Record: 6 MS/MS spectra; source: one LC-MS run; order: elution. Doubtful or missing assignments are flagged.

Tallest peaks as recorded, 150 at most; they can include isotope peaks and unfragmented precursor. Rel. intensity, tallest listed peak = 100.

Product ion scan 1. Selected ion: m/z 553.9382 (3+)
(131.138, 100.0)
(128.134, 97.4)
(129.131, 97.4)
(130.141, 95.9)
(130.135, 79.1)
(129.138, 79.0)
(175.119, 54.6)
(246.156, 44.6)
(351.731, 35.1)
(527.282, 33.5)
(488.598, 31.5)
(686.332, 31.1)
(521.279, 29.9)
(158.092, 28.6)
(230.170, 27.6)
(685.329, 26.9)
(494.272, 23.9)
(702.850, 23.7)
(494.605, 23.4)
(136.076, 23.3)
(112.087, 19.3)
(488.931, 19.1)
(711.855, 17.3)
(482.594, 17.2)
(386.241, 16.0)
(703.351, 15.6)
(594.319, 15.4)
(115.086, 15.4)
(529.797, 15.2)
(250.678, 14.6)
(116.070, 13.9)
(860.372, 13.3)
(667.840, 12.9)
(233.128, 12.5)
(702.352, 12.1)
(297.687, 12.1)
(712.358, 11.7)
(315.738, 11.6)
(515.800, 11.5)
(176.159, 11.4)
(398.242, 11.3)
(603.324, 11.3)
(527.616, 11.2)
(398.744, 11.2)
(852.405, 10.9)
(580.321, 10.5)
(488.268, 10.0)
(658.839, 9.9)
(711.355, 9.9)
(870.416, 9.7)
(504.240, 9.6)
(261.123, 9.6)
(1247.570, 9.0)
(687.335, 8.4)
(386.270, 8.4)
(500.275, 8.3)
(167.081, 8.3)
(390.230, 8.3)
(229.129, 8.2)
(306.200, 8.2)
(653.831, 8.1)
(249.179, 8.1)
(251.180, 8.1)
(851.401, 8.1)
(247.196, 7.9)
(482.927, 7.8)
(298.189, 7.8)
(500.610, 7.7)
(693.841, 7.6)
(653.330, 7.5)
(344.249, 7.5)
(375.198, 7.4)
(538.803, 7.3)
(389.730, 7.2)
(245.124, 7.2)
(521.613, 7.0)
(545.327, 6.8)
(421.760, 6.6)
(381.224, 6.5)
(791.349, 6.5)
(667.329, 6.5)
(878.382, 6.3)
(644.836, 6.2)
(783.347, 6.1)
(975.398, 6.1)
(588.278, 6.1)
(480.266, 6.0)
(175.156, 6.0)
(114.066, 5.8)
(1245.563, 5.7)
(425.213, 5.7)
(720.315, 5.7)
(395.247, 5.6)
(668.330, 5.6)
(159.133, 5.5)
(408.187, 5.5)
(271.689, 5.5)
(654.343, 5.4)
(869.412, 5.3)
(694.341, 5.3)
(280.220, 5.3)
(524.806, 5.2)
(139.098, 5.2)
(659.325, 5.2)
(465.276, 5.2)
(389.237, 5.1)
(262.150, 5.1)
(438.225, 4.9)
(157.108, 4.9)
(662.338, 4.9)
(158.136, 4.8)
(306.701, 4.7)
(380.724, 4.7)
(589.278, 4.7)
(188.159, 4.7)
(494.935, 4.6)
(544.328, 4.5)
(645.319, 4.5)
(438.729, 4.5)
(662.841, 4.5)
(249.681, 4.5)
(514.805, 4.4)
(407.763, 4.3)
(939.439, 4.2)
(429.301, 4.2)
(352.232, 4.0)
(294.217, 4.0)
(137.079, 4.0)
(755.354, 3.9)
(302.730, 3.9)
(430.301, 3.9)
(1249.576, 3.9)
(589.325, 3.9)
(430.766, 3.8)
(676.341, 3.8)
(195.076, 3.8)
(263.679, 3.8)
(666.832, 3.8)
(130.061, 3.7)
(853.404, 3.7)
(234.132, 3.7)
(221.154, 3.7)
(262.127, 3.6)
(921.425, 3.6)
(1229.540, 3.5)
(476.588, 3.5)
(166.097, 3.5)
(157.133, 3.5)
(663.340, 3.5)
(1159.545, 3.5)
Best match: (+229.16)-K(+229.16)DS(+79.97)ASEEEAR
Assignment confidence: secure, 99%
Not ruled out: none
What each peak is:
112.087,imm R-NH3
128.134,tag reporter
129.131,tag reporter
129.138,tag reporter
130.135,tag reporter
130.141,tag reporter
131.138,tag reporter
157.108,y1-H2O
158.092,y1-NH3
175.119,y1
229.129,y2-NH3
230.170,whole tag
246.156,y2
294.217,b1²⁺
351.731,b2²⁺
352.232,b2²⁺ 13C
375.198,y3
386.241,b3-H3PO4²⁺
421.760,b4-H3PO4²⁺
465.276,b5-H3PO4²⁺
504.240,y4
521.279,prec-H3PO4³⁺
521.613,prec-H3PO4³⁺ 13C
529.797,b6-H3PO4²⁺
594.319,b7-H3PO4²⁺
658.839,b8-H3PO4²⁺
720.315,y6
791.349,y7
860.372,y8-H3PO4
975.398,y9-H3PO4

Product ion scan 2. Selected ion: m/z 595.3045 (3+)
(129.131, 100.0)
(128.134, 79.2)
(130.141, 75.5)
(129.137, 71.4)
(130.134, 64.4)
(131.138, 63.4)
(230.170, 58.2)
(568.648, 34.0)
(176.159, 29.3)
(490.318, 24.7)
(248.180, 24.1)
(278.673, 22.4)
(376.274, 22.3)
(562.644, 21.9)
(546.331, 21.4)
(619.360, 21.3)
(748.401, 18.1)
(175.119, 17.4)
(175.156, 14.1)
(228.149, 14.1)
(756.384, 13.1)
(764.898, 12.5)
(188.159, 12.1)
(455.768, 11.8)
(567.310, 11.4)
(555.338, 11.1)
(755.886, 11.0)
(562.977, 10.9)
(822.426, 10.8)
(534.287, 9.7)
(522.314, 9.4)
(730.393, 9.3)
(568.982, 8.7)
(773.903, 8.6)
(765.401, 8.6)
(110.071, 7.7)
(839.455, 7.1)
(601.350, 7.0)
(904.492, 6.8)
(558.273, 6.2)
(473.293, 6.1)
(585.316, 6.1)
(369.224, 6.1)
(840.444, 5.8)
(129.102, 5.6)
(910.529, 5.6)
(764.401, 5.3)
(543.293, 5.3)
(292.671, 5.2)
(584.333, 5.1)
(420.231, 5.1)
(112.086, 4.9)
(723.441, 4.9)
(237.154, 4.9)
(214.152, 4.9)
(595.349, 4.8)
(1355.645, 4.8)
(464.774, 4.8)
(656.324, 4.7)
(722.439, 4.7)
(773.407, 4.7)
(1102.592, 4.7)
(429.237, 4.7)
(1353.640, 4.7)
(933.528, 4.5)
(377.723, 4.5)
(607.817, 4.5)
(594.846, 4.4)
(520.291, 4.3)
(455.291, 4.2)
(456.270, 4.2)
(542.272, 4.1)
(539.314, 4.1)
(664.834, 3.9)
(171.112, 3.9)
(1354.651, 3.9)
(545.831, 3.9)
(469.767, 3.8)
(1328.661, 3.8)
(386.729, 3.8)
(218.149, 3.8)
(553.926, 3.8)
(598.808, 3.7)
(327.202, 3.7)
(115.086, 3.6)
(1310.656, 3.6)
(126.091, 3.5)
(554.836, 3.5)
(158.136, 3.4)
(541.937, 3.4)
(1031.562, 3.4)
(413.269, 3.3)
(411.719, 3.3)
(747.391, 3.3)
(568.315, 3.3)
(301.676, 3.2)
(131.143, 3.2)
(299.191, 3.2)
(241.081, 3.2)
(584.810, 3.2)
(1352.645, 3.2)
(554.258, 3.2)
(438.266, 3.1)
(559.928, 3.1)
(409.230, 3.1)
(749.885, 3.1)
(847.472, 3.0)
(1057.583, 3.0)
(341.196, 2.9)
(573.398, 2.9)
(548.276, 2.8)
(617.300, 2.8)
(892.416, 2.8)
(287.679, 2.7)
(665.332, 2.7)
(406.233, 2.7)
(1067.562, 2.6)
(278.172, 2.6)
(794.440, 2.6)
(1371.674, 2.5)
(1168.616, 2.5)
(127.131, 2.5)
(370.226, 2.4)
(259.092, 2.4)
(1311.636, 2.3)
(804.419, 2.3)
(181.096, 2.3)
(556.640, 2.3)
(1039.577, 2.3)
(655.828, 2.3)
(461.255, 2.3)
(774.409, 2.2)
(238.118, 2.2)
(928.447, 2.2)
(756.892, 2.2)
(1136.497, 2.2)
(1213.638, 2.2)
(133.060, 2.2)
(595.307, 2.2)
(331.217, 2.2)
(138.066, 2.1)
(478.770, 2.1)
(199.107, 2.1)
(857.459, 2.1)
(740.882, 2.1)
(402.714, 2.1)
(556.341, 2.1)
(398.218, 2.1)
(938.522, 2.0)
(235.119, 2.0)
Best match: (+229.16)-S(+79.97)REPTGVEENK(+229.16)
Assignment confidence: secure, 99%
Not ruled out: none
What each peak is:
112.086,imm R-NH3
127.131,tag reporter
128.134,tag reporter
129.131,tag reporter
129.137,tag reporter
130.134,tag reporter
130.141,tag reporter
131.138,tag reporter
131.143,tag reporter
228.149,b2-H3PO4²⁺
230.170,whole tag
292.671,b3-H3PO4²⁺
341.196,b4-H3PO4²⁺
376.274,y1
420.231,b6-H3PO4²⁺
455.291,b2-H3PO4
469.767,b7-H3PO4²⁺
473.293,y2-NH3
490.318,y2
534.287,b8-H3PO4²⁺
562.644,prec-H3PO4³⁺
562.977,prec-H3PO4³⁺ 13C
584.333,b3-H3PO4
595.307,prec³⁺
598.808,b9-H3PO4²⁺
601.350,y3-H2O
619.360,y3
655.828,b10-H3PO4²⁺
730.393,y4-H2O
748.401,y4
839.455,b6-H3PO4
847.472,y5
904.492,y6
938.522,b7-H3PO4
1067.562,b8-H3PO4
1102.592,y8
1310.656,b10-H3PO4

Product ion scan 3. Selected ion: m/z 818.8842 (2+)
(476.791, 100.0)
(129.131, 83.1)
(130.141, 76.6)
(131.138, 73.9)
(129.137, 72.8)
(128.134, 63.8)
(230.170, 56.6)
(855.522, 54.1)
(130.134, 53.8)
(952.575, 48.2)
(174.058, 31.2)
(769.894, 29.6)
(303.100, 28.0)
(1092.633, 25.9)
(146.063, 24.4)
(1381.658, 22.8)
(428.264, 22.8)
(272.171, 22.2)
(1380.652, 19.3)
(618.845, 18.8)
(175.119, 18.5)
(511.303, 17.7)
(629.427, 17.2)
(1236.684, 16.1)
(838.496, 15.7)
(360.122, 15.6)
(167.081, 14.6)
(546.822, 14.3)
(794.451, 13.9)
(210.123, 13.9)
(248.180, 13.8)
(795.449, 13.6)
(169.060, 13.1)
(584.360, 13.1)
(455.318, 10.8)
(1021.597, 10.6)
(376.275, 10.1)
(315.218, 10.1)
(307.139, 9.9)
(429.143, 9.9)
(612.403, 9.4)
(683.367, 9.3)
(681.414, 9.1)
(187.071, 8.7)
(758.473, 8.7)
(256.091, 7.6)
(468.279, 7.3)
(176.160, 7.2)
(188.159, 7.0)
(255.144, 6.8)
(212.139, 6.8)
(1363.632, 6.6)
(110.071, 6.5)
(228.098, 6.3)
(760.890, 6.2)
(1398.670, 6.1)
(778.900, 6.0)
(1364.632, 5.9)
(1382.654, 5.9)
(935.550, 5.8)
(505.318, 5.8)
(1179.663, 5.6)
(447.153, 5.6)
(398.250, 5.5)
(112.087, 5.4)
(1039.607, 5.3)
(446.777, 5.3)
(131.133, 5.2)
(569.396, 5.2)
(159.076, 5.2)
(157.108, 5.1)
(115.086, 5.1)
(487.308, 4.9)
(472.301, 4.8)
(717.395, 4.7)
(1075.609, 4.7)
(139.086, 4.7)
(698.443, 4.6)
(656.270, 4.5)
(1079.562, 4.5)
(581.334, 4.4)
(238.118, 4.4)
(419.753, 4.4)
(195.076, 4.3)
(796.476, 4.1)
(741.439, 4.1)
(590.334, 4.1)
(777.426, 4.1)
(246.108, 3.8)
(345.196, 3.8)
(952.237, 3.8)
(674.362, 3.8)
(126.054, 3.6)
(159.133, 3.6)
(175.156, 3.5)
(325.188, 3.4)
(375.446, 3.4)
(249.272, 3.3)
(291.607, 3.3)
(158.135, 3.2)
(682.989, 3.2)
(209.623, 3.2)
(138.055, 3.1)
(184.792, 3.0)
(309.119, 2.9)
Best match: (+42.01)-MEGSAS(+79.97)PPEK(+229.16)PR
Assignment confidence: secure, 99%
Not ruled out: none
What each peak is:
112.087,imm R-NH3
128.134,tag reporter
129.131,tag reporter
129.137,tag reporter
130.134,tag reporter
130.141,tag reporter
131.133,tag reporter
131.138,tag reporter
146.063,a1
157.108,y1-H2O
159.076,int. SA
169.060,int. EG-H2O
174.058,b1
175.119,y1
187.071,int. EG
230.170,whole tag
255.144,y2-NH3
272.171,y2
303.100,b2
360.122,b3
429.143,b4-H2O
447.153,b4
455.318,int. K(+229.16)P
468.279,y6-NH3²⁺
476.791,y6²⁺
487.308,int. EK(+229.16)
511.303,y7-H3PO4²⁺
546.822,y8-H3PO4²⁺
584.360,int. PEK(+229.16)
590.334,y9-H3PO4²⁺
612.403,y3-NH3
618.845,y10-H3PO4²⁺
629.427,y3
681.414,int. PPEK(+229.16)
683.367,y11-H3PO4²⁺
741.439,y4-NH3
758.473,y4
769.894,prec-H3PO4²⁺
838.496,y5-NH3
855.522,y5
935.550,y6-NH3
952.575,y6
1021.597,y7-H3PO4
1092.633,y8-H3PO4
1179.663,y9-H3PO4
1236.684,y10-H3PO4

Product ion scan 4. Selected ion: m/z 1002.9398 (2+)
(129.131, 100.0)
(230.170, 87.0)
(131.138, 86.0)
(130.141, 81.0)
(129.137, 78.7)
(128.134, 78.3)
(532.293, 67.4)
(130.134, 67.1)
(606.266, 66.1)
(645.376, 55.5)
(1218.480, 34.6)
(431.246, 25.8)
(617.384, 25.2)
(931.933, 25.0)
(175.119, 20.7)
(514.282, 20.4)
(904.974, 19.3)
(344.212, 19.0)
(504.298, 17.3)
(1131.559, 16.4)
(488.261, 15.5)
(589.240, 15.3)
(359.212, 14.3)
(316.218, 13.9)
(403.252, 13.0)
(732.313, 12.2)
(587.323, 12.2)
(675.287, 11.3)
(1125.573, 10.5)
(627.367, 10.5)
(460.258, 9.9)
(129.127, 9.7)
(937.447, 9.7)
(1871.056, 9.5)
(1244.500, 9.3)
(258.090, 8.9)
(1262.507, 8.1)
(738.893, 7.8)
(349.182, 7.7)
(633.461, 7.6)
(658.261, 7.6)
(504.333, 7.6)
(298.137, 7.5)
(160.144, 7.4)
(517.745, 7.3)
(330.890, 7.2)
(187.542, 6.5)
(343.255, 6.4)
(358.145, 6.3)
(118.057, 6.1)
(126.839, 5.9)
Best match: (+229.16)-NSTLPMEETS(+79.97)PC(+57.02)SSR
Assignment confidence: probable, 90%
Not ruled out: none
What each peak is:
128.134,tag reporter
129.127,tag reporter
129.131,tag reporter
129.137,tag reporter
130.134,tag reporter
130.141,tag reporter
131.138,tag reporter
175.119,y1
230.170,whole tag
258.090,int. PC(+57.02)
316.218,a1
344.212,b1
349.182,y3
358.145,int. PME
403.252,a2
431.246,b2
504.298,a3
514.282,b3-H2O
532.293,b3
589.240,y5-NH3
606.266,y5
617.384,a4
627.367,b4-H2O
645.376,b4
675.287,y6-H3PO4
1131.559,b8
1262.507,y11-H3PO4

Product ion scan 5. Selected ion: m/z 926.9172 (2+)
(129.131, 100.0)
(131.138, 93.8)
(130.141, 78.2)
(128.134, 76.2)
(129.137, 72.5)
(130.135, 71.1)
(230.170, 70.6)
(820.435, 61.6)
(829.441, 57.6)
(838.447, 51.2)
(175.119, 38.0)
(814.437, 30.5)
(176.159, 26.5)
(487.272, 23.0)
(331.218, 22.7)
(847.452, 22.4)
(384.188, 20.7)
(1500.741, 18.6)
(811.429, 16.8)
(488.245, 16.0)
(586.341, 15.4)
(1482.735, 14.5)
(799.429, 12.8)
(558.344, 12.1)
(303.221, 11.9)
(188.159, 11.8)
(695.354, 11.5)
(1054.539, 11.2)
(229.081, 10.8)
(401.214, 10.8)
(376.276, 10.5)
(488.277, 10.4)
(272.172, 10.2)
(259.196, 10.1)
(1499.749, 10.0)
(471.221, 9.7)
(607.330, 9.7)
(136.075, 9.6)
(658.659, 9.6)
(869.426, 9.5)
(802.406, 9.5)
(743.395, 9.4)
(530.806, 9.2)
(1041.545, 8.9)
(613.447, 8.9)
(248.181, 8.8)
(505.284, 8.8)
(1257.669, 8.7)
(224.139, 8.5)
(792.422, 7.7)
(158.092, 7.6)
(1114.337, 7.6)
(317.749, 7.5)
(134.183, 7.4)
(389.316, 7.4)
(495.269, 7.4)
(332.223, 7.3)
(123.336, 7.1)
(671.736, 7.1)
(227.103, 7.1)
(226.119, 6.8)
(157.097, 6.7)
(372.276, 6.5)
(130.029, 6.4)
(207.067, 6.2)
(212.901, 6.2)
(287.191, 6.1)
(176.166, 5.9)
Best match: (+229.16)-TSSVS(+79.97)S(+79.97)ISQVSPER
Assignment confidence: uncertain, 45%
Not ruled out: (+229.16)-TSS(+79.97)VS(+79.97)SISQVSPER (outside chance, 15%); (+229.16)-TSS(+79.97)VSS(+79.97)ISQVSPER (outside chance, 10%); (+229.16)-TS(+79.97)SVS(+79.97)SISQVSPER (outside chance, 10%)
What each peak is for the leading candidate:
128.134,tag reporter
129.131,tag reporter
129.137,tag reporter
130.135,tag reporter
130.141,tag reporter
131.138,tag reporter
158.092,y1-NH3
175.119,y1
230.170,whole tag
303.221,a1
331.218,b1
332.223,b1 13C
384.188,y3-NH3
401.214,y3
471.221,y4-NH3
487.272,b3-H2O
488.245,y4
488.277,b3-H2O 13C
505.284,b3
586.341,b4-H2O
802.406,y7

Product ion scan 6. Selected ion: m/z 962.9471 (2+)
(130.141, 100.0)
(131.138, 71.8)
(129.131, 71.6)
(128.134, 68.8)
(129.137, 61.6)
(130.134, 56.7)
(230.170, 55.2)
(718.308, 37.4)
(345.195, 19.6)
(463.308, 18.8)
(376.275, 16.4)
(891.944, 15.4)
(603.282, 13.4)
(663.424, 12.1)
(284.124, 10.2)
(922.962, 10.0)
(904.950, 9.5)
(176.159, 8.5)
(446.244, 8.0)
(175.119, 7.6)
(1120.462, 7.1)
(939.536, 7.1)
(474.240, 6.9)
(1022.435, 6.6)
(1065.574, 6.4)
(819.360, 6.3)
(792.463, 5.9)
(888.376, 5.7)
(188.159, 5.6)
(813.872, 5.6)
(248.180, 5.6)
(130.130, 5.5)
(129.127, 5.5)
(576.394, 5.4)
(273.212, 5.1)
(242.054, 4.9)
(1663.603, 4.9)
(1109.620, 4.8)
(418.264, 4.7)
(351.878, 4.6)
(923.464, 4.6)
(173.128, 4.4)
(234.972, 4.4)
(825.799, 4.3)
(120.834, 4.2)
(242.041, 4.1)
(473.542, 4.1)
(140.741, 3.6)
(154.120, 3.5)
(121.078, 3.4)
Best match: (+229.16)-DEEDTS(+79.97)FESLSK(+229.16)
Assignment confidence: secure, 98%
Not ruled out: none
What each peak is:
128.134,tag reporter
129.127,tag reporter
129.131,tag reporter
129.137,tag reporter
130.130,tag reporter
130.134,tag reporter
130.141,tag reporter
131.138,tag reporter
230.170,whole tag
345.195,b1
376.275,y1
446.244,a2
463.308,y2
474.240,b2
576.394,y3
603.282,b3
663.424,y4
718.308,b4
792.463,y5
819.360,b5
888.376,b6-H3PO4
939.536,y6

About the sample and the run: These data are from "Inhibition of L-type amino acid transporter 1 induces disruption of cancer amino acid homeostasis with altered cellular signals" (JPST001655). Derived from Homo sapiens. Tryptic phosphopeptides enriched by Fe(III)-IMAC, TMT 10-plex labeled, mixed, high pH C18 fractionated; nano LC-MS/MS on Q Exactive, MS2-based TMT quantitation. Conditions of this sample: material: biliary tract cancer cells; strain: KKU-100; time: 30 min; extract: Fe(III)-IMAC phosphopeptide enrichment. The digestion used trypsin. Instrument | Q Exactive.